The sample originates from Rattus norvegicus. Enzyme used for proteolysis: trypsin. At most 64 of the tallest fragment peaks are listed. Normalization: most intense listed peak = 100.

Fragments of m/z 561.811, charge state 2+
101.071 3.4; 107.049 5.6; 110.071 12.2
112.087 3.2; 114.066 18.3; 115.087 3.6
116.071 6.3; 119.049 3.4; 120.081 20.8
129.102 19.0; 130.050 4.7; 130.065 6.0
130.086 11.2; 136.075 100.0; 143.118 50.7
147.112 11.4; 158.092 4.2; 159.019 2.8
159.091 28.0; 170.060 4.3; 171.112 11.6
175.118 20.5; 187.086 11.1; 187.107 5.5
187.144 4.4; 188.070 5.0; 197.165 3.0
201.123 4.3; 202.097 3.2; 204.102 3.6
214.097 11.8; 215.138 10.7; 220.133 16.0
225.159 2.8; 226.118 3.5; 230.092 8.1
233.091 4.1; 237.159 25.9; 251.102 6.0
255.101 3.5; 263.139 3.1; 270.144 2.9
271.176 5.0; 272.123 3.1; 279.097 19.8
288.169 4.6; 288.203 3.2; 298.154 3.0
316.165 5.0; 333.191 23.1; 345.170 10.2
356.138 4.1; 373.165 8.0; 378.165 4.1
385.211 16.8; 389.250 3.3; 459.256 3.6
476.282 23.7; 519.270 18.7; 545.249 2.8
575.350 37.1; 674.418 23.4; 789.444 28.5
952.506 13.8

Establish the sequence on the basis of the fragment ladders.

With a charge of 2+, the precursor at m/z 561.811 amounts to 1121.607 Da as a neutral molecule.

Stepping through the y ions from the C-terminus, beginning from water plus a proton (19.018):
y1 175.118: +156.100 = R
y2 288.203: +113.085 = L/I
y3 389.250: +101.047 = T
y4 476.282: +87.032 = S
y5 575.350: +99.068 = V
y6 674.418: +99.068 = V
y7 789.444: +115.026 = D
y8 952.506: +163.062 = Y
Final y -> MH+: 170.11 = possibly A + V, or G + L/I

Result: <170.11>YDVVSTLR, incomplete where a mass is shown. L = Leu or Ile.

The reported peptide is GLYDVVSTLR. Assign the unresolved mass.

Gap 170.11 -> GL (170.106)
Its calculated mass is 1121.608 Da, and the precursor gives 1121.607.

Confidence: 0.99
Annotation: 112.087 (imm. R-NH3), 136.075 (imm. Y), 143.118 (a2), 158.092 (y1-NH3), 171.112 (b2), 175.118 (y1), 187.107 (int VS), 187.144 (int TL-CO), 215.138 (int TL), 251.102 (int YD-CO), 271.176 (y2-NH3), 279.097 (int YD), 288.203 (y2), 316.165 (b3-H2O), 378.165 (int YDV), 389.250 (y3), 459.256 (y4-NH3), 476.282 (y4), 575.350 (y5), 674.418 (y6), 789.444 (y7), 952.506 (y8)